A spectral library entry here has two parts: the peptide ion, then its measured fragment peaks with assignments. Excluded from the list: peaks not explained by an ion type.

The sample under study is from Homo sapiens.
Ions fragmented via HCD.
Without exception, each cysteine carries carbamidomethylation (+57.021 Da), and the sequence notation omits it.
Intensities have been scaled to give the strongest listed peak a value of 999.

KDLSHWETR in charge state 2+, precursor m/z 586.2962
110.07	95	immonium H
175.12	227	y1+
226.12	210	b2-H2O+
244.13	157	b2+
276.17	999	y2+
364.68	172	y5++
522.25	162	y8++
591.29	315	y4+
728.34	724	y5+
815.38	782	y6+
928.47	298	y7+
1043.48	549	y8+
Match confidence: very strong, 99%